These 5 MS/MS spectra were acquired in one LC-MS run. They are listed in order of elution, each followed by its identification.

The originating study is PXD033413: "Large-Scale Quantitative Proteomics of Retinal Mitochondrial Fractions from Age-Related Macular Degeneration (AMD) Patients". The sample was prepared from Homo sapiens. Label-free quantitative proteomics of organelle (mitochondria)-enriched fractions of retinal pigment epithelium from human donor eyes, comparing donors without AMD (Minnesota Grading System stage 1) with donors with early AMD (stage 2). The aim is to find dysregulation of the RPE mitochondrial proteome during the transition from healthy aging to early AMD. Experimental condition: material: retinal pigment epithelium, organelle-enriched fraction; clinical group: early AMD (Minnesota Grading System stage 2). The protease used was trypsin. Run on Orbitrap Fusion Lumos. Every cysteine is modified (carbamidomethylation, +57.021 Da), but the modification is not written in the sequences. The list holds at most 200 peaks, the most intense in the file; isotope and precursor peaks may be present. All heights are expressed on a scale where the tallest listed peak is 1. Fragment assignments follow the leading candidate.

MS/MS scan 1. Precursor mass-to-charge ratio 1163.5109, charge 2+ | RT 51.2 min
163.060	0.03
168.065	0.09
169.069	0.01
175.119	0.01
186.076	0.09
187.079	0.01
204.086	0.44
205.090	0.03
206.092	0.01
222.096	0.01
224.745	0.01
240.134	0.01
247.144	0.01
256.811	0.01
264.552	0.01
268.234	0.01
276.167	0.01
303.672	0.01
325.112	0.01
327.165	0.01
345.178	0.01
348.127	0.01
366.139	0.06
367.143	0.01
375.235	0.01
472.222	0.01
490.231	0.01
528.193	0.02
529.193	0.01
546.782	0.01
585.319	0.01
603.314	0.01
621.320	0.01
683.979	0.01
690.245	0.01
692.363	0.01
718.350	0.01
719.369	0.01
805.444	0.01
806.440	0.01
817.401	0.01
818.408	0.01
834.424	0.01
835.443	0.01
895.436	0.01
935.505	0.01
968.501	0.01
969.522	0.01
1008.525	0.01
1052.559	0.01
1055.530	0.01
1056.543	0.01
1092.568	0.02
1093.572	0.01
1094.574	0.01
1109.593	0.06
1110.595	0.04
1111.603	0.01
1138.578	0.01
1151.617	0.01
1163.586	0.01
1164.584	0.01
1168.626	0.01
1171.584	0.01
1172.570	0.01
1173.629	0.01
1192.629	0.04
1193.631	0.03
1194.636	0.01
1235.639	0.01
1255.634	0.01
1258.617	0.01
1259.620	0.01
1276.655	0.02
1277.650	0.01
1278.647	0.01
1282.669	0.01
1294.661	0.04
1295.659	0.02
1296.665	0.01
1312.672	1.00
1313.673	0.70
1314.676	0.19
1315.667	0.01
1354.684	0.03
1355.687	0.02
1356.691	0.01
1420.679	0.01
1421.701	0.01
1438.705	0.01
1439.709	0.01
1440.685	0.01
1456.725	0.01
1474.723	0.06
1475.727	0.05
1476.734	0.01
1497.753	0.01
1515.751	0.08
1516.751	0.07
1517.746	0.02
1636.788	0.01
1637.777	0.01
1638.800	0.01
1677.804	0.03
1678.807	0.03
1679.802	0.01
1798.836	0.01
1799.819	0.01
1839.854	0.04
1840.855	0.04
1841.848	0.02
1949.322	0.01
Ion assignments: 175.119 -> y1 +R, 276.167 -> y2 +T, 168.065 -> HexNAc-2H2O oxonium, 186.076 -> HexNAc-H2O oxonium, 204.086 -> HexNAc oxonium, 366.139 -> HexHexNAc oxonium, 528.193 -> Hex2HexNAc oxonium, 1109.593 -> Y0, 1312.672 -> Y1, 1515.751 -> Y2, 1677.804 -> Y3, 1839.854 -> Y4, 169.069 -> HexNAc-2H2O oxonium 13C, 187.079 -> HexNAc-H2O oxonium 13C, 205.090 -> HexNAc oxonium 13C, 206.092 -> HexNAc oxonium 13C2, 367.143 -> HexHexNAc oxonium 13C, 529.193 -> Hex2HexNAc oxonium 13C, 1110.595 -> Y0 13C, 1111.603 -> Y0 13C2, 1313.673 -> Y1 13C, 1314.676 -> Y1 13C2, 1516.751 -> Y2 13C, 1517.746 -> Y2 13C2, 1678.807 -> Y3 13C, 1679.802 -> Y3 13C2, 1840.855 -> Y4 13C, 1841.848 -> Y4 13C2
Top candidate: GSLSYLN[Glycan:HexNAc2Hex5]VTR, fairly high
Modifications: an N-glycan of composition HexNAc2Hex5 on N7
Bond coverage: 2 of 9
Order not fixed by the main ion series: G1-V8

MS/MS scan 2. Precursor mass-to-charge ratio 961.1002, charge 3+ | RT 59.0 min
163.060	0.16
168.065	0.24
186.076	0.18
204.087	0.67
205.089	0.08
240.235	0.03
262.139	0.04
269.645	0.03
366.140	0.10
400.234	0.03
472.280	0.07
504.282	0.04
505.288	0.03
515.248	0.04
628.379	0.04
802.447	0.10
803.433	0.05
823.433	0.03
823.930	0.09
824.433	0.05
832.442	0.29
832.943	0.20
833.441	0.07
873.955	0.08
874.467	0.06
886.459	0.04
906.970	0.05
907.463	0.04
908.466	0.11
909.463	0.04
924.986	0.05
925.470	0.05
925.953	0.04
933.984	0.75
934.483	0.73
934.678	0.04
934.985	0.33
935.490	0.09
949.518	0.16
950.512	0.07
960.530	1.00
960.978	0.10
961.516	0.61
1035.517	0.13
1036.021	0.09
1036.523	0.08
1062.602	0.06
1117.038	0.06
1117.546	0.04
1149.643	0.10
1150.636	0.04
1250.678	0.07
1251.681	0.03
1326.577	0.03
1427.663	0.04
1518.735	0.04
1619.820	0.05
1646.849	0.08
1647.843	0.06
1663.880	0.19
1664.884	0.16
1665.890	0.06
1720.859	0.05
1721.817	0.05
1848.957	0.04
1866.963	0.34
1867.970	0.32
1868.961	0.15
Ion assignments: 262.139 -> y2 +DK, 472.280 -> y4 +PI, 628.379 -> y5 +R, 802.447 -> y7 +SS, 949.518 -> y8 +F, 1062.602 -> y9 +I, 1149.643 -> y10 +S, 1250.678 -> y11 +T, 515.248 -> b5, 168.065 -> HexNAc-2H2O oxonium, 186.076 -> HexNAc-H2O oxonium, 204.087 -> HexNAc oxonium, 366.140 -> HexHexNAc oxonium, 832.442 -> Y0++, 933.984 -> Y1++, 1035.517 -> Y2++, 1663.880 -> Y0, 1866.963 -> Y1, 205.089 -> HexNAc oxonium 13C, 832.943 -> Y0++ 13C, 833.441 -> Y0++ 13C2, 934.483 -> Y1++ 13C, 934.985 -> Y1++ 13C2, 935.490 -> Y1++ 13C3, 1036.021 -> Y2++ 13C, 1036.523 -> Y2++ 13C2, 1150.636 -> y10 13C, 1251.681 -> y11 13C, 1664.884 -> Y0 13C, 1665.890 -> Y0 13C2, 1867.970 -> Y1 13C, 1868.961 -> Y1 13C2
Top candidate: GELN[Glycan:HexNAc2Hex5]TSIFSSRPIDK with an M+1 precursor, fairly high
Modifications: an N-glycan of composition HexNAc2Hex5 on N4
Bond coverage: 8 of 14
Order not fixed by the main ion series: G1-N4, P12-I13, D14-K15

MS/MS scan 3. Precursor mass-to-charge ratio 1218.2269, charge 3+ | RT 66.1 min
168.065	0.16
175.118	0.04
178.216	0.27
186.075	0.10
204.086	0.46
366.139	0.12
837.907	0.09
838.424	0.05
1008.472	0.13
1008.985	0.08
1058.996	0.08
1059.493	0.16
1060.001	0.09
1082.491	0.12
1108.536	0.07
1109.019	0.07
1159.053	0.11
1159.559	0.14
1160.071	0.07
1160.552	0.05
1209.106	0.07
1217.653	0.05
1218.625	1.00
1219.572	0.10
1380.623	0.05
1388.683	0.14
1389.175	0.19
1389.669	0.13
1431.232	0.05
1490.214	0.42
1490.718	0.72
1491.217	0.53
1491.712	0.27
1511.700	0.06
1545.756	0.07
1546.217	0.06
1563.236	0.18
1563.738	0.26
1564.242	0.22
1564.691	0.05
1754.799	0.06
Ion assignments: 175.118 -> y1 +R, 837.907 -> y14++, 1008.472 -> y17++ +PED, 1058.996 -> y18++ +T, 1108.536 -> y19++ +V, 1159.053 -> y20++ +T, 168.065 -> HexNAc-2H2O oxonium, 186.075 -> HexNAc-H2O oxonium, 204.086 -> HexNAc oxonium, 366.139 -> HexHexNAc oxonium, 1388.683 -> Y0++, 1490.214 -> Y1++, 1563.236 -> Y1+Fuc++, 1059.493 -> y18++ 13C, 1060.001 -> y18++ 13C2, 1159.559 -> y20++ 13C, 1160.071 -> y20++ 13C2, 1389.175 -> Y0++ 13C, 1389.669 -> Y0++ 13C2, 1490.718 -> Y1++ 13C, 1491.217 -> Y1++ 13C2, 1491.712 -> Y1++ 13C3, 1563.738 -> Y1+Fuc++ 13C, 1564.242 -> Y1+Fuc++ 13C2
Top candidate: FVNVTVTPEDQCRPNNVCTGVLTR + an N-glycan of composition HexNAc2Hex2Fuc1 (+876.322 Da) (site open), fairly high

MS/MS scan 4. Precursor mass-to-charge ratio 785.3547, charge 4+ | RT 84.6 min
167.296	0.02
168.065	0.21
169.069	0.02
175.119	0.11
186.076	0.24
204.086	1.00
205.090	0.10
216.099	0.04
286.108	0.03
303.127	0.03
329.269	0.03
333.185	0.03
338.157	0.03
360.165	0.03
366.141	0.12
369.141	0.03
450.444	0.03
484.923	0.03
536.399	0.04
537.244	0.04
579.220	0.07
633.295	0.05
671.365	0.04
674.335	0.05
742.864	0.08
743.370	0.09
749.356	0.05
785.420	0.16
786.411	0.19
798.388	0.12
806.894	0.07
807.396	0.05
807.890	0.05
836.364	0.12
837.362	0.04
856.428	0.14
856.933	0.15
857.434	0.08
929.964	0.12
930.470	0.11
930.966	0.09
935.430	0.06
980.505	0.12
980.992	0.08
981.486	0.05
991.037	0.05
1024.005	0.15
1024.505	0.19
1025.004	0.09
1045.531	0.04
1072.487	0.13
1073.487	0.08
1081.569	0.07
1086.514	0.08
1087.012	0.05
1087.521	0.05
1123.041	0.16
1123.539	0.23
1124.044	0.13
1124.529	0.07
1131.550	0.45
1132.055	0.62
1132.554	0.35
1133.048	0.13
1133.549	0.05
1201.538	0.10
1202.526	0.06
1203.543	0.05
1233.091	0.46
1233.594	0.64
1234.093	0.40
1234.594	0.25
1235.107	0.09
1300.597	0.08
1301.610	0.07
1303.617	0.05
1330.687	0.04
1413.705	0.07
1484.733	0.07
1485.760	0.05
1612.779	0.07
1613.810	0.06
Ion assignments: 175.119 -> y1 +R, 579.220 -> y4 +ECD, 836.364 -> y6 +KE, 935.430 -> y7 +V, 1072.487 -> y8 +H, 1201.538 -> y9 +E, 1300.597 -> y10 +V, 1484.733 -> y12 +AL, 742.864 -> y12++, 1612.779 -> y13 +Q, 806.894 -> y13++, 856.428 -> y14++ +V, 929.964 -> y15++ +F, 1024.005 -> y17++ +ST, 216.099 -> b2 +TN, 303.127 -> b3 +S, 798.388 -> y13-NH3++, 286.108 -> b3-NH3, 633.295 -> b6-NH3, 168.065 -> HexNAc-2H2O oxonium, 186.076 -> HexNAc-H2O oxonium, 204.086 -> HexNAc oxonium, 366.141 -> HexHexNAc oxonium, 1131.550 -> Y0++, 1233.091 -> Y1++, 169.069 -> HexNAc-2H2O oxonium 13C, 205.090 -> HexNAc oxonium 13C, 743.370 -> y12++ 13C, 807.396 -> y13++ 13C, 807.890 -> y13++ 13C2, 837.362 -> y6 13C, 856.933 -> y14++ 13C, 857.434 -> y14++ 13C2, 930.470 -> y15++ 13C, 930.966 -> y15++ 13C2, 1024.505 -> y17++ 13C, 1025.004 -> y17++ 13C2, 1073.487 -> y8 13C, 1132.055 -> Y0++ 13C, 1132.554 -> Y0++ 13C2, 1133.048 -> Y0++ 13C3, 1233.594 -> Y1++ 13C, 1234.093 -> Y1++ 13C2, 1234.594 -> Y1++ 13C3, 1301.610 -> y10 13C
Top candidate: TNSTFVQALVEHVKEECDR with an N-glycan of about 876 Da, composition not settled, fairly high

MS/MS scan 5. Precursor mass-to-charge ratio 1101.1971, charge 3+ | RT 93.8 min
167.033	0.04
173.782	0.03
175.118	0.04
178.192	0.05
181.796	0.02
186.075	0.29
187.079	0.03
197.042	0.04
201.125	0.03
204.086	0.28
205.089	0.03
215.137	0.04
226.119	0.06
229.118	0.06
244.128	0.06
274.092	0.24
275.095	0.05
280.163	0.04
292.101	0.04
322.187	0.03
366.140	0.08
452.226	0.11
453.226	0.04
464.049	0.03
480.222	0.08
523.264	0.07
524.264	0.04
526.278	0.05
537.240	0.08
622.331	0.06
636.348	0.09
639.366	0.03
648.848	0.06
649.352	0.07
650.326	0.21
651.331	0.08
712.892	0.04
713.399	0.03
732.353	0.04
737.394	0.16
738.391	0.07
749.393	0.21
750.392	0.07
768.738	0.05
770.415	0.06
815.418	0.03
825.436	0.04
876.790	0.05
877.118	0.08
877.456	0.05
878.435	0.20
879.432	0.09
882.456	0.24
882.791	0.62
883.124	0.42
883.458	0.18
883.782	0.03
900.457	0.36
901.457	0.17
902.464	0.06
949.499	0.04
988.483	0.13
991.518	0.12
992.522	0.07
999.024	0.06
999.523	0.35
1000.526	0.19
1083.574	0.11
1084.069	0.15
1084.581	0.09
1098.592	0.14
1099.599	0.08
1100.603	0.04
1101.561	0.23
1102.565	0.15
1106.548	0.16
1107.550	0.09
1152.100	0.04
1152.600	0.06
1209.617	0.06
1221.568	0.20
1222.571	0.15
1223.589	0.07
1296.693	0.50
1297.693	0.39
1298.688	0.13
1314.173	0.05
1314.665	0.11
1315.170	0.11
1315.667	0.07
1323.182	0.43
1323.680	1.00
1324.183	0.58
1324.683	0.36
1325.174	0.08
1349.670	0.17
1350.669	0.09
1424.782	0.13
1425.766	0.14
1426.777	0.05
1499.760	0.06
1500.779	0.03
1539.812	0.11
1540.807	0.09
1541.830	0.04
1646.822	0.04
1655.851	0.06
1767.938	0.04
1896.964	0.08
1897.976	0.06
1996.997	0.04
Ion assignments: 175.118 -> y1 +R, 322.187 -> y2 +F, 523.264 -> y4 +SN, 636.348 -> y5 +I, 737.394 -> y6 +T, 900.457 -> y7 +Y, 999.523 -> y8 +V, 1098.592 -> y9 +V, 1296.693 -> y11 +PT, 648.848 -> y11++, 1424.782 -> y12 +K, 712.892 -> y12++, 1539.812 -> y13 +D, 770.415 -> y13++, 1767.938 -> y15 +LD, 1896.964 -> y16 +E, 1083.574 -> y19++ +GLV, 1152.100 -> y20++ +H, 229.118 -> b2 +VE, 480.222 -> b4 +NH, 537.240 -> b5 +G, 650.326 -> b6 +L, 749.393 -> b7 +V, 878.435 -> b8 +E, 991.518 -> b9 +L, 1106.548 -> b10 +D, 1221.568 -> b11 +D, 1349.670 -> b12 +K, 1646.822 -> b15 +PTV, 201.125 -> a2, 452.226 -> a4, 622.331 -> a6, 186.075 -> HexNAc-H2O oxonium, 204.086 -> HexNAc oxonium, 274.092 -> NeuAc-H2O oxonium, 292.101 -> NeuAc oxonium, 366.140 -> HexHexNAc oxonium, 1323.182 -> Y0++, 215.137 -> internal TI, 244.128 -> internal DK, 187.079 -> HexNAc-H2O oxonium 13C, 205.089 -> HexNAc oxonium 13C, 275.095 -> NeuAc-H2O oxonium 13C, 453.226 -> a4 13C, 524.264 -> y4 13C, 649.352 -> y11++ 13C, 651.331 -> b6 13C, 713.399 -> y12++ 13C, 738.391 -> y6 13C, 750.392 -> b7 13C, 879.432 -> b8 13C, 901.457 -> y7 13C, 902.464 -> y7 13C2, 992.522 -> b9 13C, 1000.526 -> y8 13C, 1084.069 -> y19++ 13C, 1099.599 -> y9 13C, 1100.603 -> y9 13C2, 1107.550 -> b10 13C, 1152.600 -> y20++ 13C, 1222.571 -> b11 13C, 1297.693 -> y11 13C, 1298.688 -> y11 13C2, 1323.680 -> Y0++ 13C, 1324.183 -> Y0++ 13C2, 1324.683 -> Y0++ 13C3, 1350.669 -> b12 13C, 1540.807 -> y13 13C, 1897.976 -> y16 13C
Top candidate: VENHGLVELDDKPTVVYTISNFR and O-linked sugar of composition HexNAc1Hex1NeuAc1 (+656.228 Da), position not fixed by the fragments, fairly high